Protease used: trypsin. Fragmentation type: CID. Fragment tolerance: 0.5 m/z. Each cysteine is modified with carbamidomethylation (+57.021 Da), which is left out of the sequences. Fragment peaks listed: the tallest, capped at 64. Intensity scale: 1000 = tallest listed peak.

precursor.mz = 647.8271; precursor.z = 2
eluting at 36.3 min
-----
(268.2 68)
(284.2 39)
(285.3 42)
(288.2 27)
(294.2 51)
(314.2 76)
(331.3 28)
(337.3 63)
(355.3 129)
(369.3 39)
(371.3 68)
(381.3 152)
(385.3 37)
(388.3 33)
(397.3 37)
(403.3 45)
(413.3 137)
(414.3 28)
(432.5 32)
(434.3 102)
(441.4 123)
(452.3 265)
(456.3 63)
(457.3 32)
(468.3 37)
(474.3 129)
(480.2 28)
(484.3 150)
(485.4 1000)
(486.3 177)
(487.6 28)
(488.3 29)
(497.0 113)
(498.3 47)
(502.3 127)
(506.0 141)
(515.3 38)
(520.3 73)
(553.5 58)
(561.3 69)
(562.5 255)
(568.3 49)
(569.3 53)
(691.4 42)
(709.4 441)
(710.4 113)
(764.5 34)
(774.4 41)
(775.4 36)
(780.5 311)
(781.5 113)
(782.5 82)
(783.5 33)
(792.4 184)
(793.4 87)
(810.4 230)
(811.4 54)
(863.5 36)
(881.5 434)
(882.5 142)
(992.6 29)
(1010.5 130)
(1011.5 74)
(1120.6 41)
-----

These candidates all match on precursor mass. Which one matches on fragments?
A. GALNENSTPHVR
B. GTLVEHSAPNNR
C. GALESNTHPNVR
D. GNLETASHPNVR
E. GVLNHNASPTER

D, GNLETASHPNVR. Matched b and y ions stand at 3 for A, 4 for B, 5 for C, 15 for D and 7 for E.

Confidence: very strong
Assignments: 268.2 [b3-NH3], 285.3 [b3], 355.3 [y6++], 371.3 [y3-NH3], 388.3 [y3], 397.3 [b4-NH3], 414.3 [b4], 441.4 [y8++], 468.3 [y4-NH3], 485.4 [y4], 486.3 [y4 isotope], 497.0 [y9-H2O++], 498.3 [b5-NH3], 506.0 [y9++], 515.3 [b5], 562.5 [y10++], 568.3 [b6-H2O], 569.3 [b6-NH3], 691.4 [y6-H2O], 709.4 [y6], 710.4 [y6 isotope], 780.5 [y7], 781.5 [y7 isotope], 792.4 [b8-H2O], 810.4 [b8], 811.4 [b8 isotope], 863.5 [y8-H2O], 881.5 [y8], 882.5 [y8 isotope], 992.6 [y9-H2O], 1010.5 [y9], 1011.5 [y9 isotope], 1120.6 [b11]